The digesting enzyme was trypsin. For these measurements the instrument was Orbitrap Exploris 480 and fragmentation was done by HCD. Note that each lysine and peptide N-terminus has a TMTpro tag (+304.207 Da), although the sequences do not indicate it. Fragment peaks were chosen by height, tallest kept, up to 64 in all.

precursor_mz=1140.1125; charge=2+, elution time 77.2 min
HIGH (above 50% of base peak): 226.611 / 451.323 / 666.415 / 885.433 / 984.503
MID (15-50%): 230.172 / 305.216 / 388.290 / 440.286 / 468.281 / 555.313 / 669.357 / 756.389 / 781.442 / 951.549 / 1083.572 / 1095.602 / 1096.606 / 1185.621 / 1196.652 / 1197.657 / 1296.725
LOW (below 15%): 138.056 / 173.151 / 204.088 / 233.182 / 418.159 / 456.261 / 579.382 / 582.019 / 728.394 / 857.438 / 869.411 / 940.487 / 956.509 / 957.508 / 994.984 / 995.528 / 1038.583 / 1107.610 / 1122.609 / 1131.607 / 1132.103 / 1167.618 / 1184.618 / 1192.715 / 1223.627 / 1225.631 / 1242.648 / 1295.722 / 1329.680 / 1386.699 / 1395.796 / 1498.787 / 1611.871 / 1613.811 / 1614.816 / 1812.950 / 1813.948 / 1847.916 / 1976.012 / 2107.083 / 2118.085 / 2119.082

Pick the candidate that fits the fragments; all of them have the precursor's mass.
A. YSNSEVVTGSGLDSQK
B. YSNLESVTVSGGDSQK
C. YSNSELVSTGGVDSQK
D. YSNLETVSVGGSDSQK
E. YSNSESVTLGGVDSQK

A
Compare the matched b and y ions: 19 for A, 9 for B, 13 for C, 9 for D and 11 for E.

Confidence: very strong, 99%
Marked peaks:
305.216,cleaved tag
418.159,internal-SNSE
440.286,a1
451.323,y1
468.281,b1
555.313,b2
579.382,y2
666.415,y3
669.357,b3
728.394,a4
756.389,b4
781.442,y4
857.438,a5
885.433,b5
951.549,y6
956.509,a6
957.508,a6 isotope
984.503,b6
1038.583,y7
1083.572,b7
1095.602,y8
1096.606,y8 isotope
1131.607,precursor-NH3++
1132.103,precursor-NH3++ isotope
1184.618,b8
1185.621,b8 isotope
1196.652,y9
1197.657,y9 isotope
1223.627,b9-H2O
1295.722,y10
1296.725,y10 isotope
1498.787,b12
1613.811,b13